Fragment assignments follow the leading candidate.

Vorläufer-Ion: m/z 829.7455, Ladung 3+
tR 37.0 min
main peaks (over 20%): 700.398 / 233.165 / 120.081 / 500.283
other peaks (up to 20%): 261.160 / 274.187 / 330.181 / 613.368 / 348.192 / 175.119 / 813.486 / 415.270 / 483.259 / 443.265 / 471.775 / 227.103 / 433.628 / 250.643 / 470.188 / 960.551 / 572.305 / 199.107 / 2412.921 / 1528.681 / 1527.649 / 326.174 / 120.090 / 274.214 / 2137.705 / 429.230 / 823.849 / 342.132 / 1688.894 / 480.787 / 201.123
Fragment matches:
175.12,y1
274.19,y2
500.28,y4
250.64,y4++
613.37,y5
700.40,y6
813.49,y7
960.55,y8
483.26,y4-NH3
471.78,y8-H2O++
199.11,int. EP-CO
201.12,int. LS
227.10,int. EP
233.17,int. FL-CO
261.16,int. FL
326.17,int. PEV
330.18,int. FLS-H2O
342.13,int. PED
348.19,int. FLS
470.19,int. PEDQ
120.08,immonium F
Proposed peptide: C(+57.02)TEPEDQLYYVKFLSLPEVR selected as M+1
Confidence: about even, 55%
Could also be: C(+57.02)TEPEDQ(+0.98)LYYVKFLSLPEVR, less likely, 35%

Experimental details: Biological source: Homo sapiens. The peptides come from proteins digested with trypsin. The experiment used HCD for fragmentation.